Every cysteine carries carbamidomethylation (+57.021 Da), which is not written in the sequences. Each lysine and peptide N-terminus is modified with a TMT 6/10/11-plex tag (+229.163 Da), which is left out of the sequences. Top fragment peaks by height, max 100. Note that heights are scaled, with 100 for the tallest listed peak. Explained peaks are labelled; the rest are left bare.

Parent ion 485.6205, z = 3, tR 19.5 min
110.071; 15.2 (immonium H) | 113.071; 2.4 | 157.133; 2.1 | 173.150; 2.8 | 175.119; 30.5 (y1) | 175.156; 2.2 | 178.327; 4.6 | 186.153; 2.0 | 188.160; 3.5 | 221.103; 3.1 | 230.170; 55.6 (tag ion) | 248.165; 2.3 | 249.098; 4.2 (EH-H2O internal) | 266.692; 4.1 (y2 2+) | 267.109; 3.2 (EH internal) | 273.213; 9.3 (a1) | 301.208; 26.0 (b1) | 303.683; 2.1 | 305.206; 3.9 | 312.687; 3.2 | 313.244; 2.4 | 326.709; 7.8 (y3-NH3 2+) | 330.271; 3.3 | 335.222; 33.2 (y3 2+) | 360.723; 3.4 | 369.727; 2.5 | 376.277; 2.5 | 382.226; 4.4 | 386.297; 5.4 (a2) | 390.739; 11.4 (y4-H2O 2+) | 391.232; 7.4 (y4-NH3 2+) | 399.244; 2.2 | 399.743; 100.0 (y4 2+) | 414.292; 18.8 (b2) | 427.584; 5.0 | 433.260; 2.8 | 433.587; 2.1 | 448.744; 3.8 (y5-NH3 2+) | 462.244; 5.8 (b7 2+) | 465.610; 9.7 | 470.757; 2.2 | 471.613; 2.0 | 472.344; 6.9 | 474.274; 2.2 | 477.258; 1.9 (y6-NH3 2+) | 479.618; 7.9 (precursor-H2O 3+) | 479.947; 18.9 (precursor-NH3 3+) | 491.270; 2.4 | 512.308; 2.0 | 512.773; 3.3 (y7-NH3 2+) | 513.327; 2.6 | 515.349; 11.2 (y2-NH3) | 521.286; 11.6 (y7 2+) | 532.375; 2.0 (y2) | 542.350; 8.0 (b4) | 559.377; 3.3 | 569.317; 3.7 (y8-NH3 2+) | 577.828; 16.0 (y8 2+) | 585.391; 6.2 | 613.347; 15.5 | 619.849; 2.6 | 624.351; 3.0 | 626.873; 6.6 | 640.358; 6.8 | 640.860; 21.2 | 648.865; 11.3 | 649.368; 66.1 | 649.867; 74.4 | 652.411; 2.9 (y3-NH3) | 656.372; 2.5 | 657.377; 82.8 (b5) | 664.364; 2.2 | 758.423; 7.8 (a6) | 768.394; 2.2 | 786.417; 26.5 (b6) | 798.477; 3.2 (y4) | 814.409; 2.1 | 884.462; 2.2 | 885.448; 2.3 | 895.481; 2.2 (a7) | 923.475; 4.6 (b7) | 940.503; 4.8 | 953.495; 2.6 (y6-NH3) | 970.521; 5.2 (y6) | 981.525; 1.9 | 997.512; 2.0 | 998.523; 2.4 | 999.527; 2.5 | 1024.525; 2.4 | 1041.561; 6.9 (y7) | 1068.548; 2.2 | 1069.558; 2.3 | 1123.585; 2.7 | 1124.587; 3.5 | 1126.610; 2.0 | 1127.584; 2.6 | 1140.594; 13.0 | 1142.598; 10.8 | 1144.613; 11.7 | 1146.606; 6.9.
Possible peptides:
- AIAGDEHKR - firm
Theoretical neutral mass: 1453.8407 Da
Precursor mass error: -0.7 ppm
Share of listed intensity explained: 59%
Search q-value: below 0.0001
From protein: Serine/threonine-protein phosphatase 5 (PPP5C, P53041)
Protein's organism: Homo sapiens
Residues whose order the peaks leave open: none

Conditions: Organism(s): Homo sapiens. The sample: material: cultured cells. For digestion, trypsin was used. Instrument: Orbitrap Fusion Lumos; fragmentation: HCD.